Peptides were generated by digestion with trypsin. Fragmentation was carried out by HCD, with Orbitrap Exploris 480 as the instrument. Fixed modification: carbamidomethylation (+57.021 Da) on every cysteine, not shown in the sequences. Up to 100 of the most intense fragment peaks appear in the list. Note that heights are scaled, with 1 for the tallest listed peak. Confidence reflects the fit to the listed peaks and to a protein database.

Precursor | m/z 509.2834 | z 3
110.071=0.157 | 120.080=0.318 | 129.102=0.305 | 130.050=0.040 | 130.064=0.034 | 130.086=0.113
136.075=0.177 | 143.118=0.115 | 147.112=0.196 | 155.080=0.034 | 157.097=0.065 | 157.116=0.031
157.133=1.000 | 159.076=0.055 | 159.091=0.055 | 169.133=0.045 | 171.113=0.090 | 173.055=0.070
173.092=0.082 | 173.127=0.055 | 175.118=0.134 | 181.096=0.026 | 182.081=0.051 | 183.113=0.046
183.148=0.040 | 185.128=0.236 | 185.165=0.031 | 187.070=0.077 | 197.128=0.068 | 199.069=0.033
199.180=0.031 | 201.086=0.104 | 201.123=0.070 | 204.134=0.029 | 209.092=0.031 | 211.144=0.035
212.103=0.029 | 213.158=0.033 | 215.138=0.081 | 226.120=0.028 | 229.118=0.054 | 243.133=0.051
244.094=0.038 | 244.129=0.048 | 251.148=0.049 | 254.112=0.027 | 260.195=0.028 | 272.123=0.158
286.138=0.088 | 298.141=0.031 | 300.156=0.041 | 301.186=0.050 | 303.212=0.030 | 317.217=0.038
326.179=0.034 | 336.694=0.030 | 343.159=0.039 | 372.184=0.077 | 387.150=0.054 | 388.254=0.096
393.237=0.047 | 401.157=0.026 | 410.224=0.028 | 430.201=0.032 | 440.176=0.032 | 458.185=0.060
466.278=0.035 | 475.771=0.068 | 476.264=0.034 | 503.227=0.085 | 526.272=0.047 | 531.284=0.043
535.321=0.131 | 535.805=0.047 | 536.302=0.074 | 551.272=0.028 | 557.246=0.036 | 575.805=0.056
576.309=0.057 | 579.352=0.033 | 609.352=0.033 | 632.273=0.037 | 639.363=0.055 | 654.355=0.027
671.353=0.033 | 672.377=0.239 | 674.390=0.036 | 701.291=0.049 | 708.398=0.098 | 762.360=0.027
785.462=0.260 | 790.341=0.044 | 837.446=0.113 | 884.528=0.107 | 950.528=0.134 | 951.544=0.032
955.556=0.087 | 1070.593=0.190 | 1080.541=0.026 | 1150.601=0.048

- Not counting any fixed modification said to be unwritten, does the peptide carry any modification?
  No modifications to list.

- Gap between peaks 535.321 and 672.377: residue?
  Taking the difference yields 137.056, in agreement with histidine (H), residue mass 137.059.

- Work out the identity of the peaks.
  y_1 (147.112) | y_2 (260.195) | y_3 (317.217) | y_4 (388.254) | y_5 (535.321) | y_6 (672.377) | y_6(2+) (336.694) | y_7 (785.462) | y_7(2+) (393.237) | y_8 (884.528) | y_9 (955.556) | y_10 (1070.593) | y_10(2+) (535.805) | y_13(2+) (671.353) | b_2 (185.128) | b_3 (300.156) | y_1-18 (129.102) | y_1-17 (130.086) | a_2 (157.133) | internal AV-28 (143.118) | internal GV (157.097) | internal DA-28 (159.076) | internal AV (171.113) | internal DG (173.055) | internal VI-28 (185.165) | internal DA (187.070) | internal LD-28 (201.123) | internal VI (213.158) | internal LD (229.118) | internal IH (251.148) | internal DGV (272.123) | internal LDG (286.138) | internal GVDA (343.159) | internal DGVD (387.150) | immonium H (110.071) | immonium F (120.080)

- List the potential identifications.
  1. ALDGVDAVIHFAGLK (prob. 0.99)

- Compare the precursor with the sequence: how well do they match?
  The theoretical value, m/z 509.2840, yields a relative error of -1.1 ppm.

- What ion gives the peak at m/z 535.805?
  The peak at m/z 535.805 belongs to y_10(2+), i.e. the last 10 residues (DAVIHFAGLK), charge 2+.

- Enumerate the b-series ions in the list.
  b2 and b3.